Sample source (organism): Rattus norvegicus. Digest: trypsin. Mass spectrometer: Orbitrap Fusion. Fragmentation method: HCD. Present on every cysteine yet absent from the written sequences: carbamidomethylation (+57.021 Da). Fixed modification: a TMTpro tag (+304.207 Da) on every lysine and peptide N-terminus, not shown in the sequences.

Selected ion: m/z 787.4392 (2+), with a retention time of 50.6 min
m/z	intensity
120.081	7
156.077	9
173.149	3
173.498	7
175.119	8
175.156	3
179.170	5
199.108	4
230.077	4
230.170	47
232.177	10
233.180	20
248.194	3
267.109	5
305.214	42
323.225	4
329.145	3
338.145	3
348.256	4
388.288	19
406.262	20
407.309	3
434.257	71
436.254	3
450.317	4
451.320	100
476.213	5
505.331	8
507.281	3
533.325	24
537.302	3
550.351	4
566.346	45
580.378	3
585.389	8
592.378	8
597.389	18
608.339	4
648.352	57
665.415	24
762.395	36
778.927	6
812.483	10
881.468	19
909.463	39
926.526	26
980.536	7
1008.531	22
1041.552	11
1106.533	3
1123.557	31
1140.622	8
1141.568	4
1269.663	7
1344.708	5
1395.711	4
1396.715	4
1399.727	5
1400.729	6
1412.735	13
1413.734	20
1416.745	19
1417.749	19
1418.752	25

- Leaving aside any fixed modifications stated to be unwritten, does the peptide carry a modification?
  None to report.

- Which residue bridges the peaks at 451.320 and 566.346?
  The interval measures 115.026 and matches aspartate (D), residue mass 115.027.

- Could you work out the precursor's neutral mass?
  1572.864 Da [(m/z − 1.00728) × 2].

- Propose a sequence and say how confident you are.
  EVDNFVDK, confident, 99%

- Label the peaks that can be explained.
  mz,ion
120.081,immonium F
230.077,int. DN
305.214,intact tag
329.145,int. VDN
406.262,a1
434.257,b1
451.320,y1
476.213,int. VDNF
505.331,a2
533.325,b2
566.346,y2
648.352,b3
665.415,y3
762.395,b4
778.927,precursor-NH3++
812.483,y4
881.468,a5
909.463,b5
926.526,y5
980.536,a6
1008.531,b6
1041.552,y6
1106.533,b7-NH3
1123.557,b7
1140.622,y7

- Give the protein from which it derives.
  Coatomer subunit delta (Arcn1, Q66H80), residues 234 to 241.

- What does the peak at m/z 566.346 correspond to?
  m/z 566.346 represents y2, namely the last 2 residues (DK), charge 1+.